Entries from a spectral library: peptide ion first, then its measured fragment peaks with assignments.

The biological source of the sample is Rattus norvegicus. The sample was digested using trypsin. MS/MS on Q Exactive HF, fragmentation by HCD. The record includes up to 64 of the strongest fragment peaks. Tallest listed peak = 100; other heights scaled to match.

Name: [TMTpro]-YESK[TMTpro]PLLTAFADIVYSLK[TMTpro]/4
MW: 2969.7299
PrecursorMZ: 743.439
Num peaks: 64
120.081 82 imm. F
136.076 29 imm. Y
159.092 17
169.134 25
171.113 10
175.119 10
183.149 18
197.129 28
201.123 14
211.013 54
211.020 17
211.025 10
211.035 10
211.044 10
211.049 14
211.053 14
211.057 10
211.144 11
230.170 43
231.113 9
233.180 10
304.022 29
304.033 18
305.214 50 whole tag
323.225 45
376.252 14
388.288 33
404.283 15
418.298 19
451.320 100 y1
489.335 15
508.342 8
517.367 14
522.356 21
531.988 11
538.850 12
548.372 13
550.388 12
558.329 12
558.830 40 b4²⁺
560.373 31
564.404 25 y2
579.378 18
598.389 14
623.037 12
624.366 9
630.450 11
640.896 11
650.416 9
651.436 17 y3
663.899 12 b6²⁺
664.362 10
673.455 17
682.373 18
697.436 9
711.472 11
770.963 13 b8²⁺
806.482 12 b9²⁺
814.497 17 y4
820.487 13
877.009 25
973.047 21 b12²⁺
2322.205 9
2798.015 9
Probability: 99%

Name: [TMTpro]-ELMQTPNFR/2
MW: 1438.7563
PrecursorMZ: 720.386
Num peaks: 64
120.081 37 imm. F
155.082 15
158.093 28 y1-NH3
167.082 15
171.113 15
175.119 100 y1
184.108 14
190.098 13
199.108 13
212.103 72
230.170 90
233.180 26
260.106 15
304.028 23
305.161 39 y2-NH3
305.214 79 whole tag
322.187 25 y2
323.225 28
359.171 32 internal PNF
368.229 17
388.288 24
390.303 13
406.262 28 a1
418.299 25
419.203 39 y3-NH3
434.257 95 b1
436.255 18
451.320 56
456.225 13
473.251 17
499.230 29
516.257 89 y4-NH3
519.347 13 a2
525.450 26
533.284 82 y4
538.352 21
547.342 78 b2
590.305 16
617.305 14 y5-NH3
622.320 19
634.332 21 y5
639.400 13
678.382 53 b3
710.430 15
736.453 20
751.362 27
806.441 46 b4
822.399 39
893.430 20 y7
907.489 15 b5
921.468 15
1006.514 62 y8
1210.603 14
1239.615 13
1240.614 15
1261.606 14
1265.613 15
1266.618 23
1267.620 25
1278.628 54
1279.627 84
1282.639 64
1283.641 89
1284.645 98
Probability: 99%

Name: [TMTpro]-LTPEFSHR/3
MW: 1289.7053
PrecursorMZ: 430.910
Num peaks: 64
120.081 56 imm. F
136.076 12
155.093 5
156.077 4
158.093 17 y1-NH3
166.061 3
175.119 79 y1
195.656 5
197.104 4 internal SH-CO
199.108 20 internal TP
207.088 3 internal SH-H2O
208.072 3
209.768 7
212.139 10
225.098 17 internal SH
227.103 14 internal PE
230.170 11
233.180 4
237.174 4
248.194 5
252.146 11
272.172 5
277.141 4
278.125 4
285.701 4
295.151 13 y2-NH3
304.027 5
304.230 6
305.214 67 whole tag
312.178 12 y2
322.241 6
323.225 20
338.182 4
354.156 4 internal FSH-H2O
364.252 4
366.724 4
368.680 4
372.167 4 internal FSH
382.184 7 y3-NH3
388.251 3
388.288 3
390.304 40 a1
399.210 26 y3
404.283 7
406.244 4
418.299 100 b1
420.242 10
433.273 3
434.257 4
451.320 11
475.241 3
475.320 20
483.199 3
491.352 7 a2
501.336 24 b2-H2O
519.347 47 b2
528.269 3 y4-H2O
529.251 6 y4-NH3
546.279 48 y4
548.374 3
657.311 12 y5-H2O
675.322 26 y5
745.442 3 b4
772.375 14 y6
Probability: 99%